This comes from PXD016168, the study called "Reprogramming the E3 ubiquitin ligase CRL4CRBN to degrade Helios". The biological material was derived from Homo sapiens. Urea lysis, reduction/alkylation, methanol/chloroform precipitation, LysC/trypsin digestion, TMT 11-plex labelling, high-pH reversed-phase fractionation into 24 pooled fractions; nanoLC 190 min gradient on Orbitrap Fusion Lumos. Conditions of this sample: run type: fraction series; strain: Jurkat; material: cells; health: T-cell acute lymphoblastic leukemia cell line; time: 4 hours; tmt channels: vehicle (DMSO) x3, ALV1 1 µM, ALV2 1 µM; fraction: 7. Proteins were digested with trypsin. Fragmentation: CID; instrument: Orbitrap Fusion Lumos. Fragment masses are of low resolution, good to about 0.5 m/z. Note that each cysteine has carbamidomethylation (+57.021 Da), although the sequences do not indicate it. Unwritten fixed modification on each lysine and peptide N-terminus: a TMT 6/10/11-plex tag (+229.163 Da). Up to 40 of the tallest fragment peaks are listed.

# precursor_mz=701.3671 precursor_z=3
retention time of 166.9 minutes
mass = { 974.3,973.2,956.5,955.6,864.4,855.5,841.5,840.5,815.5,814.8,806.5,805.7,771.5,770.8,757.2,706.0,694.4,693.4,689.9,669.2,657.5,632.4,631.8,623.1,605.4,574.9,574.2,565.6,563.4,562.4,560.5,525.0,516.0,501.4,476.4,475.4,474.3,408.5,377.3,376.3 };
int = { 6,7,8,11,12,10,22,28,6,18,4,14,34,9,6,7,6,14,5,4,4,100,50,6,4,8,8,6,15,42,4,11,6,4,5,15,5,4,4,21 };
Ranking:
#1 RDEWMTVDFMSVK, probability 99%
Elemental formula: C88[13C]8H150N20[15N]2O26S2
Precursor mass error: +2.5 ppm
From protein: CWF19-like protein 2 (CWF19L2, Q2TBE0)
Protein positions: 151-163
Observed mass: 2101.079 Da
Assigned peaks:
  631.8 b8^2+
  562.4 y3
  840.5 y5
  376.3 y1
  814.8 b11^2+
  563.4 y3 iso1
  475.4 y2
  693.4 y4
  864.4 b12^2+
  525.0 b6^2+
  955.6 y6
  770.8 b10^2+
  574.2 b7^2+
  956.5 y6 iso1
  694.4 y4 iso1
  476.4 y2 iso1
  474.3 b5^2+
  377.3 y1 iso1
  501.4 b2